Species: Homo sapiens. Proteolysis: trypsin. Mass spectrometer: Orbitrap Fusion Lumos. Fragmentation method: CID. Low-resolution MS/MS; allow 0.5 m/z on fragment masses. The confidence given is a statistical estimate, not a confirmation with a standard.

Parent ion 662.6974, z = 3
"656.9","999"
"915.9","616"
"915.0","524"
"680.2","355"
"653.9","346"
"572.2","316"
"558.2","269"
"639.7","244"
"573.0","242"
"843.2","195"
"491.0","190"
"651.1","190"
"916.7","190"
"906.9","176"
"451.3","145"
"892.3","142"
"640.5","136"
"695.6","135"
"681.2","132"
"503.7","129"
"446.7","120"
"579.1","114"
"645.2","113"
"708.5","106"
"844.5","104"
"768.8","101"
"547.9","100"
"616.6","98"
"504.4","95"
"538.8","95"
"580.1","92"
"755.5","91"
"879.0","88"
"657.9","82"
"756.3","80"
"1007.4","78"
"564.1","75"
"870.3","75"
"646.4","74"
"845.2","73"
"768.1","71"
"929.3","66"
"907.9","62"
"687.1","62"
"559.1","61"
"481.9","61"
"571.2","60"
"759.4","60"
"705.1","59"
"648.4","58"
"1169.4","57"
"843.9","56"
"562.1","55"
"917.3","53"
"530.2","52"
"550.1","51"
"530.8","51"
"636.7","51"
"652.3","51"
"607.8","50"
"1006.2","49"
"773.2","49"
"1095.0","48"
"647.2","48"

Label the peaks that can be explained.
- y1 +K(+304.21), 451.3
- y2 +Q, 579.1
- y3 +T, 680.2
- y4 +Y, 843.2
- y5 2+ +H, 491.0
- y6 2+ +N, 547.9
- y7 2+ +H, 616.6
- y9 2+ +AL, 708.5
- b2 +(+304.21)-HE, 571.2
- b5 +ALH, 892.3
- b5 2+, 446.7
- b6 +N, 1006.2
- b6 2+, 503.7
- b7 2+ +H, 572.2
- b8 2+ +Y, 653.9
- b10 2+ +TQ, 768.8
- y6-H2O 2+, 538.8
- precursor-H2O 3+, 656.9
- y3 isotope, 681.2

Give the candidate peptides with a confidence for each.
(+304.21)-HEALHNHYTQK(+304.21) [0.99]

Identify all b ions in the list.
b2, b5, b6, b7, b8 and b10.

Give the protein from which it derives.
Immunoglobulin gamma-1 heavy chain (P0DOX5), residues 431 to 441; the same sequence is also encoded elsewhere (other genes: 3).